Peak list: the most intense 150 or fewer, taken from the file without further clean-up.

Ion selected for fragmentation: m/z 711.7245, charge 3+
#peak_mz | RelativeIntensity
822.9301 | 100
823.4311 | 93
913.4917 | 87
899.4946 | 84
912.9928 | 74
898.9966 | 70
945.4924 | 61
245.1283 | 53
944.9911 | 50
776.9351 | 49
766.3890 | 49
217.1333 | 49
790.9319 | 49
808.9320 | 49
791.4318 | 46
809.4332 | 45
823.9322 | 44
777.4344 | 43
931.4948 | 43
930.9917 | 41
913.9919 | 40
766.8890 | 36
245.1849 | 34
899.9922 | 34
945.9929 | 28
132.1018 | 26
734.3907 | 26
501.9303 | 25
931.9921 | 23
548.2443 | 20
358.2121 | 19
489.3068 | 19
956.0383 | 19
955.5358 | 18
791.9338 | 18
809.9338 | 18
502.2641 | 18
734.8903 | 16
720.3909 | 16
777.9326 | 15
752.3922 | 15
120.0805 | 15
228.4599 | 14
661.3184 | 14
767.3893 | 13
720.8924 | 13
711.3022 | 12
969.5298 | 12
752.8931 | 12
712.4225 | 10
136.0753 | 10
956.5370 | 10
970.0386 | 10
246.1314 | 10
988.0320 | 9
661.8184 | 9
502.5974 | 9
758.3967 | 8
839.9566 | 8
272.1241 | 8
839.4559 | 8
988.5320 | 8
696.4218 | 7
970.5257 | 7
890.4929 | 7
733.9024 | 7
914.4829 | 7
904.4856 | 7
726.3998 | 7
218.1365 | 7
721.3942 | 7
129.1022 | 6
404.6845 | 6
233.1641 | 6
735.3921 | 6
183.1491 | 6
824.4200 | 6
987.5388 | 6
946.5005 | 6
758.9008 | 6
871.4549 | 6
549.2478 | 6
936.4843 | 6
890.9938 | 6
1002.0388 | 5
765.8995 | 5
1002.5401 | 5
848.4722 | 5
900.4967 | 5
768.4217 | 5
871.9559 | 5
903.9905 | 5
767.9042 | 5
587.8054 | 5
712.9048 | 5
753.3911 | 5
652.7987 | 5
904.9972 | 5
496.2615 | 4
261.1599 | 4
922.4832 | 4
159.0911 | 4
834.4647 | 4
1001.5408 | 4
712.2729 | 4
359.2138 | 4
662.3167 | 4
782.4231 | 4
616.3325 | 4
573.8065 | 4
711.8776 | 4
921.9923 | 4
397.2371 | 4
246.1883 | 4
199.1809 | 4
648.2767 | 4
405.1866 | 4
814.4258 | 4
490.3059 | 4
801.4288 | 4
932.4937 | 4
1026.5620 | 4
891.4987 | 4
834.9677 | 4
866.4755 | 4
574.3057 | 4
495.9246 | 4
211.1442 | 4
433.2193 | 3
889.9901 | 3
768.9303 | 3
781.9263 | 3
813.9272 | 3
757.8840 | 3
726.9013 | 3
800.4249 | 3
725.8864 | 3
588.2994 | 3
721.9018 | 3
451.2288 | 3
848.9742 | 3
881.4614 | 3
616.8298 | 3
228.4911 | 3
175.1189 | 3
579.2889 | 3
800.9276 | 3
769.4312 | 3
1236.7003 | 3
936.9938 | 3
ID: EFRDYPPLRM(ox)PIIPFLL
Posterior probability: 99%
PTMs: oxidation on M10 | Molecular formula: C103H157N23O24S | Calculated monoisotopic mass: 2132.1493 Da | Precursor error: +1.1 ppm | Matched intensity: 32% | Protein match: Very-long-chain enoyl-CoA reductase (TECR, Q9NZ01) | Location: 292-308 | Taxon: Homo sapiens | Neutral mass: 2132.152 Da | Order not fixed by the main ion series: E1-R3, Y5-P6, P7-R9, P11-I12
Fragment ions:
m/z 120.0805: imm F
m/z 132.1018: y1+
m/z 136.0753: imm Y
m/z 245.1849: y2+
m/z 246.1883: y2+ isotope
m/z 358.2121: int(IPF)
m/z 359.2138: int(IPF) isotope
m/z 404.6845: b6++
m/z 405.1866: b6++ isotope
m/z 433.2193: b3+
m/z 489.3068: y4+
m/z 490.3059: y4+ isotope
m/z 548.2443: b4+
m/z 549.2478: b4+ isotope
m/z 579.2889: b9-NH3++
m/z 587.8054: b9++
m/z 661.3184: b10++
m/z 661.8184: b10++ isotope
m/z 662.3167: b10++ 2nd isotope
m/z 766.3890: b12++
m/z 766.8890: b12++ isotope
m/z 767.3893: b12++ 2nd isotope
m/z 813.9272: b13-H2O++
m/z 814.4258: b13-H2O++ isotope
m/z 822.9301: b13++
m/z 823.4311: b13++ isotope
m/z 823.9322: b13++ 2nd isotope
m/z 871.4549: b14++
m/z 871.9559: b14++ isotope
m/z 936.4843: b15-NH3++
m/z 936.9938: b15-NH3++ isotope
m/z 944.9911: b15++
m/z 945.4924: b15++ isotope
m/z 945.9929: b15++ 2nd isotope
m/z 946.5005: b15++ 3rd isotope
m/z 1001.5408: b16++
m/z 1002.0388: b16++ isotope
m/z 1002.5401: b16++ 2nd isotope

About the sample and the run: Organism of origin: Homo sapiens. The enzyme used for digestion was trypsin. The peptide ions were fragmented by HCD; the mass spectrometer was Orbitrap Exploris 480.